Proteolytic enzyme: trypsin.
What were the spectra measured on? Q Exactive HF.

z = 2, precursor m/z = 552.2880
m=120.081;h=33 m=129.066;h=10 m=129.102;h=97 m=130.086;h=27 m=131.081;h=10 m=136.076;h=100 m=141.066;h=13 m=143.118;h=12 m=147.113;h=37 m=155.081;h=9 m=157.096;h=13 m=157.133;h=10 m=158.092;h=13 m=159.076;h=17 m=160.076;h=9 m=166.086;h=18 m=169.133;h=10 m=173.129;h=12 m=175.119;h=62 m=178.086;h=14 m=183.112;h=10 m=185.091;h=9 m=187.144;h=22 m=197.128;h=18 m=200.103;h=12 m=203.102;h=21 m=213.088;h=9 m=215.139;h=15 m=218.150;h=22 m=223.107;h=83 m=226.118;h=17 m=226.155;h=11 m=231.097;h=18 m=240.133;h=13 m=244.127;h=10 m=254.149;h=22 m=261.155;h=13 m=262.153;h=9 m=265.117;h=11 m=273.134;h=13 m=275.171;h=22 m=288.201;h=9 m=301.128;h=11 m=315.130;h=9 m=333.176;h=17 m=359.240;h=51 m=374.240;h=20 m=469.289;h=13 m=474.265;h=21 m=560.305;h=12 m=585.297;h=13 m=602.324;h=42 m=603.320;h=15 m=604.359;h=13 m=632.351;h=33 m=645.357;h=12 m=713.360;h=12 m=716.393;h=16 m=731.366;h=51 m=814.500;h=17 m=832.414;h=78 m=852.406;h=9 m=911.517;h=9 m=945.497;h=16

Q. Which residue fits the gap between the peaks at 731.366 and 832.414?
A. A difference of 101.048 is observed; it matches threonine (T), residue mass 101.048.

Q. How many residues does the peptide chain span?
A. Number of residues: 10.

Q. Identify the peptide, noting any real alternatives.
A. GTLTEQDAIR
Probability: 0.99

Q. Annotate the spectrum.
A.
ion	m/z
y1	175.119
y2	288.201
y3	359.240
y4	474.265
y5	602.324
y6	731.366
y7	832.414
y8	945.497
b2	159.076
y1-NH3	158.092
y5-NH3	585.297
y6-H2O	713.360
b2-H2O	141.066
b3-H2O	254.149
a2	131.081
int. QDA	315.130
Another precursor seems to contribute: SYYEADVGAK [z=2] - y1 147.113, y2 218.150, y3 275.171, y4 374.240, y6 560.305, y8 852.406